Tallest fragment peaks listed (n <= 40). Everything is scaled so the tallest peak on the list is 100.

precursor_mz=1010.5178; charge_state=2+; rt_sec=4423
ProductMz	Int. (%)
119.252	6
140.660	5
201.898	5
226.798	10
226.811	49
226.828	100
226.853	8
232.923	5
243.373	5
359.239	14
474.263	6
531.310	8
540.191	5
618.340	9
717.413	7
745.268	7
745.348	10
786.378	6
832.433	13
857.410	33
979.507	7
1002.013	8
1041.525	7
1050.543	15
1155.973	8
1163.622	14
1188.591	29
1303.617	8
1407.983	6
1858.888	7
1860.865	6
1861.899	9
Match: [+304.2071]-PESVDFAIPGNDDAIR
ID confidence: firm
Monoisotopic mass: 2019.0234 Da | Precursor error: -1.2 ppm | Cleavages seen: 9 of 15 | Source protein: Small ribosomal subunit protein uS2 (rpsB, Q6MGY6)
Marked peaks: 359.24 y3+ | 474.26 y4+ | 857.41 y8+ | 1041.53 y10+ | 1188.59 y11+ | 1303.62 y12+ | 531.31 b2+ | 618.34 b3+ | 717.41 b4+ | 832.43 b5+ | 979.51 b6+ | 1050.54 b7+ | 1163.62 b8+ | 1002.01 precursor-NH3++

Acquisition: Protease used: trypsin. Data were collected on Orbitrap Fusion Lumos.